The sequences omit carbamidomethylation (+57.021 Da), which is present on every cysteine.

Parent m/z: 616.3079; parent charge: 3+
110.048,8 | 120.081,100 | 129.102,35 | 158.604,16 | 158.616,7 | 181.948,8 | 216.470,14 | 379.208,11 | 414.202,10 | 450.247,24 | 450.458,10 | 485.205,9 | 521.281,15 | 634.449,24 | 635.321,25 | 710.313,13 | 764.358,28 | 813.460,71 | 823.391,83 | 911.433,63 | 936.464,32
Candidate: TDHQDLIIFENAAFGR (0.99)
Modifications: none; Explained intensity: 65%; Source protein: Polyamine aminopropyltransferase (speE, P66834); Observed mass: 1845.902 Da; Residues whose order the peaks leave open: T1-L6, F14-R16
Explained peaks: immonium F = 120.08, b7 = 823.39, y8 = 911.43, b8 = 936.46, y7 = 764.36, y6 = 635.32, y4 = 450.25, y5 = 521.28, b6 = 710.31, y3 = 379.21

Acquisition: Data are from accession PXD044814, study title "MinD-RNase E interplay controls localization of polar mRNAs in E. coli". Sample source (organism): Escherichia coli. The study asks which proteins localize E. coli mRNAs to the cell poles. Polar transcripts tagged with MS2 binding sites, or an untagged binding-site control, were expressed in a minicell-producing strain. Proteins bound to MS2-GFP were pulled down from purified minicells with anti-GFP and identified by LC-MS/MS. Sample details: strain: chi1488 (minicell-producing); material: minicells (cell poles); extract: anti-GFP pull-down of MS2-GFP-bound RNA, on-bead tryptic digest. Proteolysis was carried out with trypsin. The data come from Q Exactive Plus. Where isotope peaks gave a fragment's charge, it was converted to its singly charged m/z.